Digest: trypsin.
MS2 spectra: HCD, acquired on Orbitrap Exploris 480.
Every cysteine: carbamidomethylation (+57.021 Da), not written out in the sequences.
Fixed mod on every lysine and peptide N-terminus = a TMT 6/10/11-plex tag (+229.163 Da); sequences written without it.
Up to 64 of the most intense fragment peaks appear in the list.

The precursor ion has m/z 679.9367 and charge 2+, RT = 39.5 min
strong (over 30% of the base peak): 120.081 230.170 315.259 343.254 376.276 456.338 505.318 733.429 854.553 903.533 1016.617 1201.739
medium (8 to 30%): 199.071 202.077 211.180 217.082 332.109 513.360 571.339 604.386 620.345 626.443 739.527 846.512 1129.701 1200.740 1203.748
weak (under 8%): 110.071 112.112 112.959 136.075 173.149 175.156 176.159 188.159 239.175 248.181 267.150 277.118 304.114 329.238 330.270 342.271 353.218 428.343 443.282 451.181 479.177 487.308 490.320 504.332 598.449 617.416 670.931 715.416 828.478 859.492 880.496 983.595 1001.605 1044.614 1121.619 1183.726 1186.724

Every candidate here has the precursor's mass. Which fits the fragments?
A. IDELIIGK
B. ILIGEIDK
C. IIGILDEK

Choice C (IIGILDEK). Looking at matched b and y ions, we get 4 for A, 9 for B and 14 for C.

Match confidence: 99%
Peak assignments:
230.17 → tag ion
315.26 → a1
343.25 → b1
376.28 → y1
428.34 → a2
456.34 → b2
487.31 → y2-H2O
505.32 → y2
513.36 → b3
598.45 → a4
620.35 → y3
626.44 → b4
670.93 → p-H2O^2
715.42 → y4-H2O
733.43 → y4
739.53 → b5
846.51 → y5
854.55 → b6
903.53 → y6
983.60 → b7
1016.62 → y7